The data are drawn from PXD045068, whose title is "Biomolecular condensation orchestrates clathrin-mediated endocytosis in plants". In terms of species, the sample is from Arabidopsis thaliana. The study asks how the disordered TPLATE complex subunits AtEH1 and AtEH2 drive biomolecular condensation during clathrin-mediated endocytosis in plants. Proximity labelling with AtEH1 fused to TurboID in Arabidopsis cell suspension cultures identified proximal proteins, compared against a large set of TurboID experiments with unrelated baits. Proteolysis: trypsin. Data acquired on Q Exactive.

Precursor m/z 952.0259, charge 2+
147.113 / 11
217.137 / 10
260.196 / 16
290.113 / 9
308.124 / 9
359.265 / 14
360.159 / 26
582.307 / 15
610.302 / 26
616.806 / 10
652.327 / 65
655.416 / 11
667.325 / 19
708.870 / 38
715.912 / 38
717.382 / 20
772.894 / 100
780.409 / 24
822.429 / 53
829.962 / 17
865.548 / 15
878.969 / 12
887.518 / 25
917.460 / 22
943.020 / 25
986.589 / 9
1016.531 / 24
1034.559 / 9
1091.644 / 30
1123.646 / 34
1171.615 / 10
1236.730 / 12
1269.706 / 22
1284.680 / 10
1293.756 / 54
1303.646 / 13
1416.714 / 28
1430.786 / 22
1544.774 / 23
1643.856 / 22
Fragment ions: y1 (147.11); y2 (260.20); y3 (359.27); y8 (887.52); y9 (986.59); y10 (1123.65); y11 (1236.73); y12 (1293.76); y13++ (715.91); y15++ (829.96); b3 (360.16); b5 (610.30); b6 (667.33); b7 (780.41); b8 (917.46); b9 (1016.53); b11++ (616.81); b12 (1303.65); b12++ (652.33); b13 (1416.71); b13++ (708.87); b14 (1544.77); b14++ (772.89); b15 (1643.86); b15++ (822.43); b16++ (878.97); a2 (217.14); a5 (582.31); precursor-H2O++ (943.02)
Match: MIDLHGLHVSEALQVLK
Probability: 99%
Alternatives: -
Mods: none
Theoretical neutral mass: 1902.0397 Da
Backbone bonds with an ion: 14 of 16
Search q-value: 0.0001
Observed mass: 1902.037 Da